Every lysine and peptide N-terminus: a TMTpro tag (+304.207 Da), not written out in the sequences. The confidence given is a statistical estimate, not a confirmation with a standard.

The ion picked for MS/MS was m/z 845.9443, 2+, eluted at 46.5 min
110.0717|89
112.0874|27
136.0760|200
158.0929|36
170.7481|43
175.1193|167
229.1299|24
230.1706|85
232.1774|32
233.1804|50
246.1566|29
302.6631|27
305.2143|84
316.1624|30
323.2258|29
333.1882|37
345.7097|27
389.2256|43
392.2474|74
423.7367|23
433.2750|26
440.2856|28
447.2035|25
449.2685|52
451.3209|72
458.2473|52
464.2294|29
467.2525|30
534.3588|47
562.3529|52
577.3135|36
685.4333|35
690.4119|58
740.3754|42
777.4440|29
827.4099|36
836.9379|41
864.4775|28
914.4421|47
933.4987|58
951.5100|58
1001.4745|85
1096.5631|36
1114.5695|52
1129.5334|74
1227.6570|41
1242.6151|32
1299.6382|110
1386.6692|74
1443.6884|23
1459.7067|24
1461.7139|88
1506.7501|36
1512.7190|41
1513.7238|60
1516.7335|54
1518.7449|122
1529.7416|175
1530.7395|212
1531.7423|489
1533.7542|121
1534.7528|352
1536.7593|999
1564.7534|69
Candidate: SGLQSSSYLMSAR [99%]
Mods: only the fixed ones
Chemical formula: C65[13C]7H120N18[15N]2O24S
Precursor error: +3.5 ppm
Intensity explained: 33%
Protein's organism: Mus musculus
What each peak is:
112.0874,Imm-R-17
136.0760,Imm-Y
158.0929,y1-17
175.1193,y1
229.1299,y2-17
246.1566,y2
305.2143,tag ion
316.1624,y3-17
333.1882,y3
392.2474,b1
447.2035,y4-17
449.2685,b2
464.2294,y4
534.3588,a3
562.3529,b3
577.3135,y5
690.4119,b4
740.3754,y6
777.4440,b5
827.4099,y7
836.9379,parent-18^2
864.4775,b6
914.4421,y8
933.4987,b7-18
951.5100,b7
1001.4745,y9
1096.5631,b8-18
1114.5695,b8
1129.5334,y10
1227.6570,b9
1242.6151,y11
1299.6382,y12

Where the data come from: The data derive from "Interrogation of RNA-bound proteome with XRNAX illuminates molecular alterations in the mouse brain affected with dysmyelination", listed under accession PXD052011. Sample organism: Mus musculus. Sample conditions: material: whole brain. Enzyme: trypsin. Instrument = Q Exactive HF-X; fragmentation = HCD.